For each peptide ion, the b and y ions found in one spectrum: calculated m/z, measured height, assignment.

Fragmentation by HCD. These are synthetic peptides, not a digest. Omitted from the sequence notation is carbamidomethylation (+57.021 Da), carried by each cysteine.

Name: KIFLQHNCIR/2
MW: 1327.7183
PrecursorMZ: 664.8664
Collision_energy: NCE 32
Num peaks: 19
175.12 30 y1
242.19 11 b2
288.20 4 y2
350.17 4 y5(2+)
389.25 6 b3
414.20 4 y6(2+)
448.23 11 y3
470.74 13 y7(2+)
502.34 6 b4
544.28 79 y8(2+)
562.28 36 y4
600.82 32 y9(2+)
630.40 4 b5
699.34 92 y5
767.46 6 b6
827.39 77 y6
940.48 62 y7
1087.55 100 y8
1200.63 21 y9

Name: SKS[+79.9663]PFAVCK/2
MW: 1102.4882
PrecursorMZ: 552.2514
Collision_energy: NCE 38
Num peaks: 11
147.11 23 y1
216.13 93 b2
307.14 100 y2
361.19 5 y6(2+)
383.13 4 b3
406.21 31 y3
477.25 37 y4
624.32 14 y5
627.25 2 b5
721.37 49 y6
888.37 4 y7

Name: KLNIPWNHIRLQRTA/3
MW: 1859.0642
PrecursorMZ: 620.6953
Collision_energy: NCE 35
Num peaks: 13
159.09 2 W immonium
191.10 2 y2
242.19 7 b2
347.20 2 y3
356.23 5 b3
469.31 5 b4
497.80 3 y8(2+)
554.82 2 y9(2+)
647.86 4 y10(2+)
696.39 100 y11(2+)
752.93 14 y12(2+)
809.95 47 y13(2+)
866.49 36 b7

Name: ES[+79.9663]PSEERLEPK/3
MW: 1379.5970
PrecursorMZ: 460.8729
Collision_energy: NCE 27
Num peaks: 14
147.11 11 y1
244.17 77 y2
297.05 9 b2
321.70 4 y5(2+)
373.21 1 y3
386.22 34 y6(2+)
450.74 23 y7(2+)
494.26 100 y8(2+)
542.79 71 y9(2+)
626.28 3 y10(2+)
642.39 1 y5
771.44 1 y6
900.48 2 y7
987.51 4 y8

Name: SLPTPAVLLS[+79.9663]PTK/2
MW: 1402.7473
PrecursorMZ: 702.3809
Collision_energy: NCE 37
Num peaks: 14
147.11 36 y1
201.12 45 b2
248.16 11 y2
298.18 7 b3
345.21 48 y3
399.22 5 b4
503.27 42 y9(2+)
512.21 19 y4
625.30 15 y5
738.38 40 y6
779.47 6 b8
837.45 38 y7
1005.54 100 y9
1203.64 12 y11

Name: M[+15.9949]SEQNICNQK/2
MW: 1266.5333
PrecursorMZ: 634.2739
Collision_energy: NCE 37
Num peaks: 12
147.11 19 y1
235.07 65 b2
275.17 26 y2
364.12 31 b3
389.21 54 y3
549.24 100 y4
662.33 40 y5
719.30 9 b6
776.37 51 y6
904.43 15 y7
1033.47 20 y8
1120.51 10 y9

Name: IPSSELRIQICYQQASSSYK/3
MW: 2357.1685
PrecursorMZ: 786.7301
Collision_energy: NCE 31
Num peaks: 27
147.11 12 y1
211.14 15 b2
298.18 3 b3
310.18 11 y2
397.21 10 y3
484.24 13 y4
512.79 13 b9(2+)
514.25 3 b5
531.25 4 y9(2+)
571.27 18 y5
611.26 2 y10(2+)
642.31 22 y6
770.37 20 y7
783.44 4 b7
858.94 1 b14(2+)
866.43 5 y14(2+)
898.43 14 y8
922.97 16 y15(2+)
987.49 7 y16(2+)
1024.58 12 b9
1031.01 40 y17(2+)
1061.49 15 y9
1074.52 100 y18(2+)
1123.05 50 y19(2+)
1137.66 3 b10
1221.52 14 y10
1334.60 4 y11

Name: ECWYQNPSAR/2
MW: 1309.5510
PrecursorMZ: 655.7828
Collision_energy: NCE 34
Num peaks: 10
175.12 20 y1
246.16 8 y2
290.08 47 b2
333.19 4 y3
430.24 78 y4
476.16 7 b3
544.28 62 y5
672.34 81 y6
835.41 100 y7
1021.48 79 y8

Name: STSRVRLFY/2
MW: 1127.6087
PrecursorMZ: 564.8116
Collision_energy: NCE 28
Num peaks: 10
182.08 94 y1
189.09 29 b2
329.15 44 y2
344.20 42 b6(2+)
400.74 19 b7(2+)
432.22 18 b4
474.27 100 b8(2+)
598.33 18 y4
687.39 11 b6
697.40 34 y5